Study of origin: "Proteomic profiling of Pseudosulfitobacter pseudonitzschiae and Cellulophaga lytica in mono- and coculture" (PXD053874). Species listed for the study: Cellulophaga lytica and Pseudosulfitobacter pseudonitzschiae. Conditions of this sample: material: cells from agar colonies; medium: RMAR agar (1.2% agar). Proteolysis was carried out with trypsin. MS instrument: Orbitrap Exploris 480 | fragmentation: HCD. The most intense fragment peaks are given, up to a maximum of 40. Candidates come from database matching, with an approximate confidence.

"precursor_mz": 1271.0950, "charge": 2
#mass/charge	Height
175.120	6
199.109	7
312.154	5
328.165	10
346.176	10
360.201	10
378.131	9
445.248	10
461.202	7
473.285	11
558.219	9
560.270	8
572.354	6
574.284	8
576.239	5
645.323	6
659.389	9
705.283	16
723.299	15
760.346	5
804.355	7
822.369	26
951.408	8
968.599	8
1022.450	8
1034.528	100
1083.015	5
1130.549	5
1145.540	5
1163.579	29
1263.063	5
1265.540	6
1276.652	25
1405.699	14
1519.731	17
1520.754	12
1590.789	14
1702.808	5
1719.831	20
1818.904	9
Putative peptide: DFDPTFVEANELEPDYSVLNAR [very high, 99%]
Mods: none | Formula: C113H165N27O40 | Intensity explained: 87% | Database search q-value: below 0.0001 | Order not shown by the fragments: D1-D3, P4-T5, P14-Y16, N20-A21
Fragment matches: [(175.120, "y1"), (199.109, "internal-PT"), (328.165, "internal-PTF-H2O"), (346.176, "internal-PTF"), (360.201, "y3"), (378.131, "b3"), (445.248, "internal-PTFV"), (461.202, "internal-FDPT"), (473.285, "y4"), (558.219, "b5-H2O"), (572.354, "y5"), (576.239, "b5"), (645.323, "internal-PTFVEA"), (659.389, "y6"), (705.283, "b6-H2O"), (723.299, "b6"), (804.355, "b7-H2O"), (822.369, "b7"), (951.408, "b8"), (1022.450, "b9"), (1034.528, "y9"), (1163.579, "y10"), (1265.540, "b11"), (1276.652, "y11"), (1405.699, "y12"), (1519.731, "y13"), (1590.789, "y14"), (1702.808, "y15-NH3"), (1719.831, "y15"), (1818.904, "y16")]